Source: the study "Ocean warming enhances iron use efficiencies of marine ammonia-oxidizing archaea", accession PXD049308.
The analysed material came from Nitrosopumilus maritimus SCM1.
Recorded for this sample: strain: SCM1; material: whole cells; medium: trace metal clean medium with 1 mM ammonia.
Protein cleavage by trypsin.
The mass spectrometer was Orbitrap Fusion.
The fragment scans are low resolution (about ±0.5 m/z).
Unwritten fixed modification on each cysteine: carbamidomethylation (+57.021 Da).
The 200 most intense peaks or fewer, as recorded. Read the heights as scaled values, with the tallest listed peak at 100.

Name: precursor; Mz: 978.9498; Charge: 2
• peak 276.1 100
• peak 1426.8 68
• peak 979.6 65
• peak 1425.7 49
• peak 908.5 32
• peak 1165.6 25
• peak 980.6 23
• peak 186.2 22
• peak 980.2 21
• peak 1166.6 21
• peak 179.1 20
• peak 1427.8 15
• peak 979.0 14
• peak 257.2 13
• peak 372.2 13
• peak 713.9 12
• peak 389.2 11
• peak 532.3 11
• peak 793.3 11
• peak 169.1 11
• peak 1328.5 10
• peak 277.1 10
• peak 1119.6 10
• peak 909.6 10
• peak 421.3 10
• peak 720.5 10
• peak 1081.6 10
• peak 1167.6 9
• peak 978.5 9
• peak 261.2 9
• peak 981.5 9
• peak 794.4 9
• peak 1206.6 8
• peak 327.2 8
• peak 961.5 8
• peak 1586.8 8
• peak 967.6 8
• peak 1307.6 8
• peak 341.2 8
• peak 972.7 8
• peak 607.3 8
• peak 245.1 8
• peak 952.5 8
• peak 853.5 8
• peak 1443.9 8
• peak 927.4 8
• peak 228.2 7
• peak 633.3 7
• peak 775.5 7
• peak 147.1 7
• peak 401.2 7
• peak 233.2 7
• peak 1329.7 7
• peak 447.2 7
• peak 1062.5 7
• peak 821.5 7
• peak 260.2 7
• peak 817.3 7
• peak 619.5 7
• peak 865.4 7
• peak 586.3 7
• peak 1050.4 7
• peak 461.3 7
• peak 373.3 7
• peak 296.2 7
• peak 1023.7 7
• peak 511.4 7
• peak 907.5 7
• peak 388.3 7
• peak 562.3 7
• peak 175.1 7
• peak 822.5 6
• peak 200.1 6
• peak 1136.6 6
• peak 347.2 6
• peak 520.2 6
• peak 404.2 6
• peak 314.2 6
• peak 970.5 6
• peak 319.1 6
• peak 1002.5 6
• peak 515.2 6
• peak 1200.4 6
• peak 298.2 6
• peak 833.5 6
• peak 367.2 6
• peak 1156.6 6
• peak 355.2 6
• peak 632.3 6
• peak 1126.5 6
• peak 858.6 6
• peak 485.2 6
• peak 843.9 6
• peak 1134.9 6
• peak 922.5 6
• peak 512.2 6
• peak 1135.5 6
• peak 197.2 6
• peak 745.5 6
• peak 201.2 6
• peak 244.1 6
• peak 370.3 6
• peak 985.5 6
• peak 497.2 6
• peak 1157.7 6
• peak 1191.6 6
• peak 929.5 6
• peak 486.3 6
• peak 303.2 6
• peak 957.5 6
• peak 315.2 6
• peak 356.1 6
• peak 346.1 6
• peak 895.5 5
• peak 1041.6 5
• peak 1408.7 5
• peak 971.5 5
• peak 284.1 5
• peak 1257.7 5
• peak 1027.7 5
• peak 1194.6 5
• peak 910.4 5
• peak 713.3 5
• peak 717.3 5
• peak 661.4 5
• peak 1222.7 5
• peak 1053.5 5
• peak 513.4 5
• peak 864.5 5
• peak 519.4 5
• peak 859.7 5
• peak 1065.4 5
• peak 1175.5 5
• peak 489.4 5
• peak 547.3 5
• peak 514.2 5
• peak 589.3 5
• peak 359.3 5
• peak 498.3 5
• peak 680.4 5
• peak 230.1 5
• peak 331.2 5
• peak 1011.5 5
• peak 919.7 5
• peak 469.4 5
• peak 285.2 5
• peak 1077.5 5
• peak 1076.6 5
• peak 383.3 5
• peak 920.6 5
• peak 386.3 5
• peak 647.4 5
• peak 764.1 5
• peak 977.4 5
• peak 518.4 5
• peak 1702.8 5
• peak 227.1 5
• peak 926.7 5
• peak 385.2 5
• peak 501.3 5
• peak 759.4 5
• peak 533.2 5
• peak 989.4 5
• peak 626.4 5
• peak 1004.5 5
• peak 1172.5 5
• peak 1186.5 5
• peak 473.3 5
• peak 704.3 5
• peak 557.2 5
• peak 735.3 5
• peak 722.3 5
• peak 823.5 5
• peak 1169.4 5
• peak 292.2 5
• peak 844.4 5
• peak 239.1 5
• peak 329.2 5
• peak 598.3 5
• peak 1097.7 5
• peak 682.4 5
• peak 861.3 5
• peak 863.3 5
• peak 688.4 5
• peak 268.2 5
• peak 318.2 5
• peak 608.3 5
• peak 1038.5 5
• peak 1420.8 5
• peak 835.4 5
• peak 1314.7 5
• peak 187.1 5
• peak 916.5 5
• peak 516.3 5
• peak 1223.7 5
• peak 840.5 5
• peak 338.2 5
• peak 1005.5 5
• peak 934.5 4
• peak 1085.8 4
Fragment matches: 147.1 -> y1 +K, 260.2 -> y2 +L, 619.5 -> y5 +MDL, 720.5 -> y6 +T, 821.5 -> y7 +T, 908.5 -> y8 +S, 1165.6 -> y10 +WA, 1425.7 -> y12 +PY, 793.3 -> y13²⁺ +C, 186.2 -> b2 +GQ, 257.2 -> b3 +A, 372.2 -> b4 +D, 532.3 -> b5 +C, 961.5 -> y9-H2O, 1408.7 -> y12-NH3, 169.1 -> b2-NH3, 355.2 -> b4-NH3, 515.2 -> b5-NH3, 533.2 -> b5 iso1, 909.6 -> y8 iso1, 1166.6 -> y10 iso1
Suggested sequence: GQADCPYWASTTMDLLK (0.99)
Modifications: only the fixed ones
Elemental formula: C85H129N21O28S2
Mass error: +4.8 ppm
Matched intensity: 18%
Bond coverage: 11 of 16
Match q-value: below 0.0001
Taxon: Nitrosopumilus maritimus
Measured neutral mass: 1955.885 Da